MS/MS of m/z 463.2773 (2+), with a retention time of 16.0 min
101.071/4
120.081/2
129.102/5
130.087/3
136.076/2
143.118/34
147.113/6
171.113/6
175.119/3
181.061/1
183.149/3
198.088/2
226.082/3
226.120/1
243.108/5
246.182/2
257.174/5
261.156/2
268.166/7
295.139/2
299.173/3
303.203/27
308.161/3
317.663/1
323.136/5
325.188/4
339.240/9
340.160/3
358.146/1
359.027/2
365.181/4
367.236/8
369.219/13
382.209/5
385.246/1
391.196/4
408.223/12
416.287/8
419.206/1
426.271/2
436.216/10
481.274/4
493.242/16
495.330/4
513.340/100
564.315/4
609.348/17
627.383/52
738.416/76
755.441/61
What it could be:
#1 GIQNPIGVK - 99%
Elemental formula: C41H72N12O12 | Monoisotopic mass: 924.5393 Da | Precursor error: +0.8 ppm | Share of listed intensity explained: 78% | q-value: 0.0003 | Protein match: Phospho-2-dehydro-3-deoxyheptonate aldolase (PPAR00522_LOCUS17952, A0A7S0YNX8) | Protein positions: 337-345 | Observed mass: 924.540 Da | Order not shown by the fragments: G1-I2
Annotation:
513.340: y5
738.416: y7-NH3
755.441: y7
627.383: y6
143.118: a2
303.203: y3
493.242: b5-NH3
367.236: int PIGV
416.287: y4
268.166: int PIG
147.113: y1
171.113: b2
243.108: int QN
382.209: int NPIG
257.174: y5 2+
129.102: y1-H2O
101.071: immonium Q
325.188: int NPI
299.173: b3
130.087: y1-NH3
340.160: int QNP
246.182: y2

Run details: This one is from Polytomella sp. SAG 198.80. Conditions of this sample: strain: SAG 198.80; material: cells; medium: HBP medium with butyrate (1 gC/L); time: exponential growth phase. Digest: trypsin. Spectra from Q Exactive HF.